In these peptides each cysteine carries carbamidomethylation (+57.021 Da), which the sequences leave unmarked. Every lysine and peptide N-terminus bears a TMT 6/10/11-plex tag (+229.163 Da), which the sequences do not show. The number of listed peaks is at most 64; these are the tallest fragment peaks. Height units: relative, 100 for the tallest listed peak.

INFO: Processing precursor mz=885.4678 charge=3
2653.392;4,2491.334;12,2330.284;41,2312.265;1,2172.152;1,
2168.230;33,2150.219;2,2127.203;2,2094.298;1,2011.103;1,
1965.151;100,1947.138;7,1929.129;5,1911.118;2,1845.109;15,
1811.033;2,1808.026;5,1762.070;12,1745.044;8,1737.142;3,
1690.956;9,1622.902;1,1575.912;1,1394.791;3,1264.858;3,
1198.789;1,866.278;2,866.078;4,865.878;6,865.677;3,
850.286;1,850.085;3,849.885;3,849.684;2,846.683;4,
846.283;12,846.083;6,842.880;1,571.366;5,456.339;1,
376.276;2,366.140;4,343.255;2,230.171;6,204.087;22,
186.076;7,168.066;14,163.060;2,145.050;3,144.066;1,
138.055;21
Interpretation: LIDNN[Glycan:HexNAc2Hex3]KTEK
P(correct): 90%
Modifications: an N-glycan of composition HexNAc2Hex3 on N5; Calculated monoisotopic mass: 2653.3777 Da; Protein: Prosaposin (PSAP, P07602); Species: Homo sapiens; Measured neutral mass: 2653.382 Da; Order not fixed by the main ion series: N4-E8
Peak labels: 138.055: ox HexNAc fragment, 144.066: ox HexNAc fragment, 168.066: ox HexNAc-2H2O, 186.076: ox HexNAc-H2O, 204.087: ox HexNAc, 230.171: cleaved tag, 343.255: b1, 366.140: ox HexHexNAc, 376.276: y1, 456.339: b2, 571.366: b3, 1762.070: Y0, 1965.151: Y1, 2168.230: Y2, 2330.284: Y3

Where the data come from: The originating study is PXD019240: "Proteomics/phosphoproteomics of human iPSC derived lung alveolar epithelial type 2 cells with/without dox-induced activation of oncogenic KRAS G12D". The sample derives from Homo sapiens. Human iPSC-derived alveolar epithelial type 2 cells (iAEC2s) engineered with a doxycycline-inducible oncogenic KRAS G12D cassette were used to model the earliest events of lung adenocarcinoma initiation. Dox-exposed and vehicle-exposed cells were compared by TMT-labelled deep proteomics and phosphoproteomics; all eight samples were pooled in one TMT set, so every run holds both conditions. The sample: strain: iPSC line with NKX2-1 GFP and SFTPC tdTomato reporters; material: iPSC-derived alveolar epithelial type 2 cells; genotype: doxycycline-inducible KRAS G12D in AAVS1; extract: phosphopeptide enrichment; tmt mix: doxycycline vs vehicle. Protein cleavage by trypsin. For these measurements the instrument was Q Exactive HF-X. Charge deconvolution was applied to those fragments whose charge was readable.